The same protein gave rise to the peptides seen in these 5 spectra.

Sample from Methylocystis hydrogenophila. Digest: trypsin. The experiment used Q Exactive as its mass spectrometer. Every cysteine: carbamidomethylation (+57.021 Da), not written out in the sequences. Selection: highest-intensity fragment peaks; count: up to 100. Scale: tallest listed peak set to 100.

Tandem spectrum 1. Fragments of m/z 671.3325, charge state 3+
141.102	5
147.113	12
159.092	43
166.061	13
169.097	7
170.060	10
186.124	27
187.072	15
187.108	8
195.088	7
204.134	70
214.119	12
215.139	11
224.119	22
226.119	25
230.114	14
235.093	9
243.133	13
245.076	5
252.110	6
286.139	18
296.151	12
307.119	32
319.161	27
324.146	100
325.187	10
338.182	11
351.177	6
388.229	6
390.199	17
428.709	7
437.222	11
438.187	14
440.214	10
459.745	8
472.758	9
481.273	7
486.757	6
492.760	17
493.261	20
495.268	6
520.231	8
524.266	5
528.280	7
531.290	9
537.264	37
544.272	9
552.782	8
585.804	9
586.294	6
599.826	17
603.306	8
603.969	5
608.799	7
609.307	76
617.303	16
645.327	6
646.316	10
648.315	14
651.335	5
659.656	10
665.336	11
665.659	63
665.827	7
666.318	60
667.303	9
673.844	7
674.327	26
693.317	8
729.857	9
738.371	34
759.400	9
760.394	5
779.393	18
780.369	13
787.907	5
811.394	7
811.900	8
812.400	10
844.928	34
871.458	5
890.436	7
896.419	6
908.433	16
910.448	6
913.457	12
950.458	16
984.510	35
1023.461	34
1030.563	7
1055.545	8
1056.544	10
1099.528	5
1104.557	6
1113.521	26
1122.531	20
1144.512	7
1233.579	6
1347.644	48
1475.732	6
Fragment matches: 147.113 y1; 204.134 y2; 319.161 y3; 390.199 y4; 779.393 y7; 908.433 y8; 1023.461 y9; 1122.531 y10; 1347.644 y12; 674.327 y12++; 787.907 y14++; 844.928 y15++; 913.457 y16++; 609.307 y16+++; 324.146 b2; 438.187 b3; 537.264 b4; 495.268 b8++; 1104.557 b9; 552.782 b9++; 617.303 b10++; 673.844 b11++; 1475.732 b12; 738.371 b12++; 811.900 b13++; 186.124 y2-H2O; 187.108 y2-NH3; 520.231 b4-NH3; 437.222 b7-NH3++; 486.757 b8-NH3++; 544.272 b9-NH3++; 729.857 b12-NH3++; 896.419 b15-NH3++; 296.151 a2; 665.336 prec-H2O+++; 665.659 prec-NH3+++; 187.072 int AD; 214.119 int NV; 215.139 int EI-CO; 226.119 int PQ; 243.133 int EI; 245.076 int DE; 252.110 int HN; 325.187 int PQV; 351.177 int HNV; 440.214 int PQVD; 159.092 imm(W); 812.400 b13++ M+1
Peptide: WHNVKPQVDEIEFADGK
ID confidence: 0.99
Lower-ranked matches: none found

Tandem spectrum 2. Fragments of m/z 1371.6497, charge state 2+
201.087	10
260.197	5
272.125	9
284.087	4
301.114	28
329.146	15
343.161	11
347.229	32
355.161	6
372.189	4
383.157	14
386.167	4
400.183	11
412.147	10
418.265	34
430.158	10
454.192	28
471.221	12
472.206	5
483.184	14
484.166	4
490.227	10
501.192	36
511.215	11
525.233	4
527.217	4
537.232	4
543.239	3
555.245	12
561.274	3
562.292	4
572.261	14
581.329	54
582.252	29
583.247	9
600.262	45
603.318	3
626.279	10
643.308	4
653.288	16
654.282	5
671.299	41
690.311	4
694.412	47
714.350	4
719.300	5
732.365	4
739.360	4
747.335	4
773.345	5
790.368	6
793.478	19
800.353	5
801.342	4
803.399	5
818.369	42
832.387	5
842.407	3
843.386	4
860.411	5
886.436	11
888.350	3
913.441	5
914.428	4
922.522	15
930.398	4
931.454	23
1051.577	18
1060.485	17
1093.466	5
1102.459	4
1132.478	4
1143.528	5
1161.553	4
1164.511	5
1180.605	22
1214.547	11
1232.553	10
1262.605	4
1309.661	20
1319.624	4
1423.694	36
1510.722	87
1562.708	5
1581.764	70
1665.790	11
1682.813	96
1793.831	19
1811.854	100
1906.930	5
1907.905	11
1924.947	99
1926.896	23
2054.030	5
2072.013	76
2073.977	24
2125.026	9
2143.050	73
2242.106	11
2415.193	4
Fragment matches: 260.197 y2; 347.229 y3; 418.265 y4; 581.329 y5; 694.412 y6; 793.478 y7; 922.522 y8; 1051.577 y9; 1180.605 y10; 1309.661 y11; 1423.694 y12; 1510.722 y13; 1581.764 y14; 1682.813 y15; 1811.854 y16; 1924.947 y17; 2072.013 y18; 2143.050 y19; 2242.106 y20; 201.087 b2; 329.146 b3; 386.167 b4; 501.192 b5; 600.262 b6; 671.299 b7; 818.369 b8; 931.454 b9; 1060.485 b10; 1161.553 b11; 1319.624 b13; 1562.708 b15; 1665.790 y15-NH3; 1793.831 y16-H2O; 1906.930 y17-H2O; 1907.905 y17-NH3; 2125.026 y19-H2O; 1262.605 y23-H2O++; 483.184 b5-H2O; 484.166 b5-NH3; 582.252 b6-H2O; 653.288 b7-H2O; 654.282 b7-NH3; 800.353 b8-H2O; 801.342 b8-NH3; 913.441 b9-H2O; 914.428 b9-NH3; 1143.528 b11-H2O; 643.308 a7; 790.368 a8; 272.125 int GDV; 301.114 int QGD; 343.161 int GDVA; 400.183 int QGDV; 430.158 int EQGD
Peptide: AEQGDVAFLETASNEEEEVLYASIK
ID confidence: 0.99
Lower-ranked matches: none found

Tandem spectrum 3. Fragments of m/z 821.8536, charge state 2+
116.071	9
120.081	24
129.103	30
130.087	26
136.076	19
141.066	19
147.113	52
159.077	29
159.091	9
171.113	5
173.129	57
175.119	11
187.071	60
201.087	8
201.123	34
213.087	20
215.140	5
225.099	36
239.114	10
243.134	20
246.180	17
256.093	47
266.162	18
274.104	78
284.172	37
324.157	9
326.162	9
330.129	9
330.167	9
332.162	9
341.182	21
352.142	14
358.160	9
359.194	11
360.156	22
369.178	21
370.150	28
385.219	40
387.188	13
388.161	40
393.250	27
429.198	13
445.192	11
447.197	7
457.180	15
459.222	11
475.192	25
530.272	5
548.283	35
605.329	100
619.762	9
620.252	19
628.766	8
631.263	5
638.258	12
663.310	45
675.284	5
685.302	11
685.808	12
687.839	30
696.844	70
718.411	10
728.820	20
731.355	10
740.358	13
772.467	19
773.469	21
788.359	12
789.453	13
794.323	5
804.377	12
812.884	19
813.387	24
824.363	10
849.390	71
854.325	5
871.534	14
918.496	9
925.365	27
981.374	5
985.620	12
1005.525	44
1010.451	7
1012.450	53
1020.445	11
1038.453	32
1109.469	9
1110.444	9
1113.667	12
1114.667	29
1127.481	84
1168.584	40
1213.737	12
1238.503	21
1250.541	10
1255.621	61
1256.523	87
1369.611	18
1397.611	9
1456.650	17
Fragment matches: 147.113 y1; 284.172 y2; 385.219 y3; 548.283 y4; 663.310 y5; 849.390 y6; 1012.450 y7; 1127.481 y8; 1256.523 y9; 628.766 y9++; 1369.611 y10; 685.302 y10++; 1456.650 y11; 728.820 y11++; 187.071 b2; 274.104 b3; 387.188 b4; 631.263 b6; 794.323 b7; 129.103 y1-H2O; 130.087 y1-NH3; 266.162 y2-H2O; 530.272 y4-H2O; 1109.469 y8-H2O; 1110.444 y8-NH3; 1238.503 y9-H2O; 619.762 y9-H2O++; 620.252 y9-NH3++; 256.093 b3-H2O; 369.178 b4-H2O; 159.077 a2; 359.194 a4; 173.129 int SL-CO; 201.123 int SL; 215.140 int LE-CO; 239.114 int TH; 243.134 int LE; 330.167 int ESL; 358.160 int LED; 445.192 int SLED; 136.076 imm(Y); 159.091 imm(W); 685.808 y10++ M+1
Peptide: GESLEDYWDYTHK
ID confidence: 0.99
Lower-ranked matches: none found

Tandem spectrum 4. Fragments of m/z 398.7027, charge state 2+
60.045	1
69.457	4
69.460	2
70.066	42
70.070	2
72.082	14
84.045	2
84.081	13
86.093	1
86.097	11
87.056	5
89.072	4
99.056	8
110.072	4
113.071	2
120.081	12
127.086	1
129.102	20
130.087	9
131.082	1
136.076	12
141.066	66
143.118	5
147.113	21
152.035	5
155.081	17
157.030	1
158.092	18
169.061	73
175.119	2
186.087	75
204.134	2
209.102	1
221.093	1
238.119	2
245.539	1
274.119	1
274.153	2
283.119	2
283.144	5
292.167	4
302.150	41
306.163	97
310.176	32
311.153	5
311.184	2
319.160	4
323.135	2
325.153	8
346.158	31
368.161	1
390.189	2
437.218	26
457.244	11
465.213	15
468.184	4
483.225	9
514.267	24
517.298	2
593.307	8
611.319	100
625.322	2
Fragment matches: 147.113 y1; 310.176 y2; 457.244 y3; 514.267 y4; 611.319 y5; 306.163 y5++; 186.087 b2; 129.102 y1-H2O; 130.087 y1-NH3; 292.167 y2-H2O; 169.061 b2-NH3; 323.135 b4-NH3; 158.092 a2; 390.189 prec-NH3++; 127.086 int PG-CO; 155.081 int PG; 302.150 int PGF; 368.161 int GFY; 465.213 int PGFY; 70.066 imm(P); 84.081 imm(K-NH3); 87.056 imm(N); 120.081 imm(F); 136.076 imm(Y)
Peptide: ANPGFYK
ID confidence: 0.99
Lower-ranked matches: none found

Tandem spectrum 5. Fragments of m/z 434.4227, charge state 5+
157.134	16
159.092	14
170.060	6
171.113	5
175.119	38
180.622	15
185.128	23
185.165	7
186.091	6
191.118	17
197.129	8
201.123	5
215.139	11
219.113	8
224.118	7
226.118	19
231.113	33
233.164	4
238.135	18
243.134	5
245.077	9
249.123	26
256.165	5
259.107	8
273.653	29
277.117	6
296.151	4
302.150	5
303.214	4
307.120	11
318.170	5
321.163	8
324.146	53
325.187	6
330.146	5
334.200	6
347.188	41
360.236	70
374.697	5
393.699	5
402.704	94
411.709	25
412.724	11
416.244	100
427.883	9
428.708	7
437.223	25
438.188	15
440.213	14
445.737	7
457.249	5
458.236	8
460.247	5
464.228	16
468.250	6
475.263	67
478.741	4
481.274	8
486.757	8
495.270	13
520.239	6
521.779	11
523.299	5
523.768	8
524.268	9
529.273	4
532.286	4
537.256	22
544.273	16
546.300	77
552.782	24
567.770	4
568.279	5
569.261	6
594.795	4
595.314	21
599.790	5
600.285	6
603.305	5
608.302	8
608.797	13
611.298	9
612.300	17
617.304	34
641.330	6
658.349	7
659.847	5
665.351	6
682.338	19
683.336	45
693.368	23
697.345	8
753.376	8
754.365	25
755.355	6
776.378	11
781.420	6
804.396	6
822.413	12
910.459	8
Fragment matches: 175.119 y1; 303.214 y2; 360.236 y3; 180.622 y3++; 475.263 y4; 238.135 y4++; 159.092 y4+++; 546.300 y5; 273.653 y5++; 693.368 y6; 347.188 y6++; 822.413 y7; 411.709 y7++; 468.250 y8++; 324.146 b2; 438.188 b3; 537.256 b4; 665.351 b5; 445.737 b7++; 495.270 b8++; 552.782 b9++; 617.304 b10++; 457.249 y4-H2O; 458.236 y4-NH3; 529.273 y5-NH3; 804.396 y7-H2O; 402.704 y7-H2O++; 523.768 y9-H2O++; 437.223 b7-NH3++; 486.757 b8-NH3++; 544.273 b9-NH3++; 608.302 b10-H2O++; 296.151 a2; 191.118 int FA-CO; 215.139 int EI-CO; 219.113 int FA; 226.118 int PQ; 243.134 int EI; 245.077 int DE; 249.123 int EF-CO; 259.107 int EF-H2O; 277.117 int EF; 325.187 int PQV; 440.213 int PQVD; 569.261 int PQVDE; 682.338 int PQVDEI; 524.268 y9-H2O++ M+1
Peptide: WHNVKPQVDEIEFADGKR
ID confidence: 0.99
Lower-ranked matches: none found

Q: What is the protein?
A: Adenosylhomocysteinase (ahcY, A0ABX6EJY7, Methylocystis rosea).

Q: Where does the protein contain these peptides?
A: GESLEDYWDYTHK (106-118), AEQGDVAFLETASNEEEEVLYASIK (148-172), ANPGFYK (177-183), WHNVKPQVDEIEFADGK (355-371), WHNVKPQVDEIEFADGKR (355-372).

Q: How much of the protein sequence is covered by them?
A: Coverage = 63/469 residues = 13%.